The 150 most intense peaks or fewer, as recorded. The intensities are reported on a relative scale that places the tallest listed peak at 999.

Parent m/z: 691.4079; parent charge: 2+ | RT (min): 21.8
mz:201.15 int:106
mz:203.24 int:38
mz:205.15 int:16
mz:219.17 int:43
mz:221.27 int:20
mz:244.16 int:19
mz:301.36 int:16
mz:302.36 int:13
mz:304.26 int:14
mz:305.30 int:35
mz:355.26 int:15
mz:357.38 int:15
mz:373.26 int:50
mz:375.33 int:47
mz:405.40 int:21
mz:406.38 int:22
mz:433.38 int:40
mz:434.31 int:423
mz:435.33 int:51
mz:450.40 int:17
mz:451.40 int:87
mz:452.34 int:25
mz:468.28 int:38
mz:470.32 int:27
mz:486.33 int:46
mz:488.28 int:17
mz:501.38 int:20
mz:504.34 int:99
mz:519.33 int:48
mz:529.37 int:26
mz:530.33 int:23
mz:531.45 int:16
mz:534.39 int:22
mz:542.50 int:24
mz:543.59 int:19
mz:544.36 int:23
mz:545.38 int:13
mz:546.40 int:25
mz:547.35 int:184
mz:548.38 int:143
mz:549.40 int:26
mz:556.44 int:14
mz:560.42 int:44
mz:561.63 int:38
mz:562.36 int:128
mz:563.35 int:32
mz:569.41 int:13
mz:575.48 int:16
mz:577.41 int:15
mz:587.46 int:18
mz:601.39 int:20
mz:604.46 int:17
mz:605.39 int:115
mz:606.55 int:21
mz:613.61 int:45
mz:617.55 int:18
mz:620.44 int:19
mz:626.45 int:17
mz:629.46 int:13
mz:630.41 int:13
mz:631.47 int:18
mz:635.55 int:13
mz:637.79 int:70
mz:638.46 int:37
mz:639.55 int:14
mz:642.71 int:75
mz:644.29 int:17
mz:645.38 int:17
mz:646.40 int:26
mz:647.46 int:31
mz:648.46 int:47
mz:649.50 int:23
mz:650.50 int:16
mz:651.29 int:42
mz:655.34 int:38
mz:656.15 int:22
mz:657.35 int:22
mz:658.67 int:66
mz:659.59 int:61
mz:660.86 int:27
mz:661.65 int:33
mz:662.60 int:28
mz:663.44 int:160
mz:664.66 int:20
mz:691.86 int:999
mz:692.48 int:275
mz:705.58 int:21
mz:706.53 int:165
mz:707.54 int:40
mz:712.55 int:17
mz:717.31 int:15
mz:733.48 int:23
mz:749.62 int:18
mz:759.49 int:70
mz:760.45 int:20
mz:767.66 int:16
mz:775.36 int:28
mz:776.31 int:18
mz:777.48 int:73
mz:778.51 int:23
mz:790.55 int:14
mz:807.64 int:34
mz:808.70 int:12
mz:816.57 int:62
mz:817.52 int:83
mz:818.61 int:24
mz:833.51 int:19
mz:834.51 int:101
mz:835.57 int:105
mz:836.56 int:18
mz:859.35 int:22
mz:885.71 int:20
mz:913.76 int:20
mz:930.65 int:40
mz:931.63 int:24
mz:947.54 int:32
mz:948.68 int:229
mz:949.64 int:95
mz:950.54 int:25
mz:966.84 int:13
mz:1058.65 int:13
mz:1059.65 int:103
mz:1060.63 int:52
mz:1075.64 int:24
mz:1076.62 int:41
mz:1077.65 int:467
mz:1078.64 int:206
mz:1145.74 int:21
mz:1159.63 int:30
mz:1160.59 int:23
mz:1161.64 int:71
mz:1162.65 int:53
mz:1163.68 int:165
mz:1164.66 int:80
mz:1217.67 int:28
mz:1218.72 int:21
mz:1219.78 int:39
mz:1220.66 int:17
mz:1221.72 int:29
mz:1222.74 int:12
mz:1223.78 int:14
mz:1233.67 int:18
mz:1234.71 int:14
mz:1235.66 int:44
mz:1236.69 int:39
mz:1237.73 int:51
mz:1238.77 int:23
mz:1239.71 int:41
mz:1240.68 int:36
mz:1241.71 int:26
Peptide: [+304.2054]-ELETGPK[+304.2054]
Probability: 0.99
Modifications: an iTRAQ 8-plex tag on the N-terminus and an iTRAQ 8-plex tag on K7; Calculated monoisotopic mass: 1380.8074 Da; Precursor error: -4.5 ppm; Share of listed intensity explained: 27%; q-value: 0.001; Observed mass: 1380.801 Da; Stretches of unproven order: none
Fragment assignments:
a1: 406.38
y1-H2O: 433.38
b1: 434.31
b1 M+1: 435.33
y1: 451.40
y1 M+1: 452.34
a2: 519.33
b2-H2O: 529.37
b2: 547.35
y3-H2O: 587.46
y3: 605.39
y3 M+1: 606.55
a3: 648.46
y4: 706.53
y4 M+1: 707.54
b4-H2O: 759.49
b4-H2O M+1: 760.45
b4: 777.48
b4 M+1: 778.51
b5-H2O: 816.57
y5-H2O or b5-NH3: 817.52
b5: 834.51
y5: 835.57
y5 M+1: 836.56
y6-H2O: 930.65
y6: 948.68
y6 M+1: 949.64

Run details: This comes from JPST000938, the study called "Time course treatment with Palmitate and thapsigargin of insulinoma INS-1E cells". In terms of species, the sample is from Rattus rattus. Sample conditions: material: INS-1E insulinoma cells; strain: INS-1E. Proteolysis was carried out with trypsin. Fragmentation by CID; spectra measured on LTQ Orbitrap Velos. Fragment masses are of low resolution, good to about 0.5 m/z.